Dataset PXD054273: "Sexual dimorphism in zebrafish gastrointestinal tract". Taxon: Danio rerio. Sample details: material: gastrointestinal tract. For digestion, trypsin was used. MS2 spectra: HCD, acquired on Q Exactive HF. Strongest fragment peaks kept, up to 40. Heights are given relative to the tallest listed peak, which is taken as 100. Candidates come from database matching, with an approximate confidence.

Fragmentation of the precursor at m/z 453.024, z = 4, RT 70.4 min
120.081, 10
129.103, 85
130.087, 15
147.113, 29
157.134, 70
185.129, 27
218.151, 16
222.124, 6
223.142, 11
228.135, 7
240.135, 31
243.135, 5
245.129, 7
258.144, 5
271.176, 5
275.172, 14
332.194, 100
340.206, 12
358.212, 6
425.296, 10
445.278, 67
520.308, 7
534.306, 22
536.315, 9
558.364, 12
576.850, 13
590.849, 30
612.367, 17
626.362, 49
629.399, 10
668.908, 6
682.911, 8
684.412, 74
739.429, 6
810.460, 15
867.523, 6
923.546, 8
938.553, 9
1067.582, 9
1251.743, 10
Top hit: ALEKPQRPFLAILGGAK (prob. 99%)
Formula: C84H141N23O21
Explained intensity: 82%
From protein: Phosphoglycerate kinase (pgk1, Q7ZV29)
Neutral mass: 1808.067 Da
Interpreted peaks: {"120.081": "immonium F", "129.103": "y1-H2O", "130.087": "y1-NH3", "147.113": "y1", "157.134": "a2", "185.129": "b2", "218.151": "y2", "223.142": "y5(2+)", "228.135": "int(LGG)", "243.135": "int(LE)", "245.129": "int(PF)", "258.144": "y3-NH3", "275.172": "y3", "332.194": "y4", "358.212": "int(PFL)", "445.278": "y5", "534.306": "b9(2+)", "558.364": "y6", "590.849": "b10(2+)", "612.367": "y7-NH3", "626.362": "b11(2+)", "629.399": "y7", "682.911": "b12(2+)", "684.412": "y13(2+)", "739.429": "int(PQRPFL)"}